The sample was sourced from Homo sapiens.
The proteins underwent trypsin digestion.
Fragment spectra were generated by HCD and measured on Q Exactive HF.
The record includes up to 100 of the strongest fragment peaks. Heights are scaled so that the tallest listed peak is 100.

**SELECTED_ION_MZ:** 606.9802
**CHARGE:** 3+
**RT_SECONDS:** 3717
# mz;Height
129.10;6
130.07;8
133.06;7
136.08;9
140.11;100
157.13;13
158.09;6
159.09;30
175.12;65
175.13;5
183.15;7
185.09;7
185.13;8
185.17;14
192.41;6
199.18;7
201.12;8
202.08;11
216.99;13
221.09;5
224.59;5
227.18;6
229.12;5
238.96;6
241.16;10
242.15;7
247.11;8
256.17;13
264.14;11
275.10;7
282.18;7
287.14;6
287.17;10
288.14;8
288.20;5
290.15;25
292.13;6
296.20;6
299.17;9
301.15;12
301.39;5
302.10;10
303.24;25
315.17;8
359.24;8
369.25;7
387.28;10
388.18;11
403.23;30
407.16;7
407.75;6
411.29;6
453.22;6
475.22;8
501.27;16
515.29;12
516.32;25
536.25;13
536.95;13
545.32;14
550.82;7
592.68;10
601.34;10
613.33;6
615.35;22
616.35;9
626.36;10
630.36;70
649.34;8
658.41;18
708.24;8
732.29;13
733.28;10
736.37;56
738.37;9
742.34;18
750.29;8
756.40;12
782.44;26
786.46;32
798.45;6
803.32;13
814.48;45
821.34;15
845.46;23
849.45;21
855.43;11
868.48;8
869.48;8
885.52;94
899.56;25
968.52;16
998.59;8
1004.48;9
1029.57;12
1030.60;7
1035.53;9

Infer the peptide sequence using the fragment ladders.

The precursor at m/z 606.9802 with charge 3+ has a neutral mass of 1817.919 Da.

y series, C-terminal end first, starting from the mass of water plus a proton (19.018):
y1 175.12: +156.10 = R
y2 290.15: +115.03 = D
y3 403.23: +113.08 = L/I
y4 516.32: +113.09 = L/I
y5 630.36: +114.04 = N
y? 814.48: +184.12 = perhaps A + L/I (order unknown)
y? 885.52: +71.04 = A
y? 998.59: +113.07 = L/I
MH+ - last y ion: 820.34 = a gap that this step does not resolve

Reading from the N-terminal end, the b series starts at a proton (1.007):
b2 292.13: +291.12 = perhaps Q + Y (order unknown)
b3 407.16: +115.03 = D
b? 750.29: +343.13 = a gap that this step does not resolve
b? 821.34: +71.05 = A

Result: [gap 291.12]D[gap 343.13]ALA[gap 184.12]NLLDR, incomplete where a mass is shown. L stands for leucine or isoleucine, which have the same mass.

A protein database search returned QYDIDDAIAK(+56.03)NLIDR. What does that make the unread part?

QY accounts for the 291.12 gap (calc. 291.122).
IDD accounts for the 343.13 gap (calc. 343.138).
K(+56.03) accounts for the 184.12 gap (calc. 184.121).
Its calculated mass is 1817.916 Da, and the precursor gives 1817.919.

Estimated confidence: probable, 90%
What each peak is: 175.12 [y1 +R] | 290.15 [y2 +D] | 403.23 [y3 +I] | 516.32 [y4 +L] | 630.36 [y5 +N] | 814.48 [y6 +K(+56.03)] | 407.75 [y6^2+] | 885.52 [y7 +A] | 998.59 [y8 +I] | 292.13 [b2 +QY] | 407.16 [b3 +D] | 750.29 [b6 +IDD] | 821.34 [b7 +A] | 158.09 [y1-17] | 613.33 [y5-17] | 868.48 [y7-17] | 275.10 [b2-17] | 732.29 [b6-18] | 733.28 [b6-17] | 803.32 [b7-18] | 756.40 [b13-18^2+] | 264.14 [a2] | 256.17 [AIA internal] | 302.10 [DDA internal] | 369.25 [IAK(+56.03) internal] | 136.08 [imm(Y)] | 869.48 [y7-17 13C]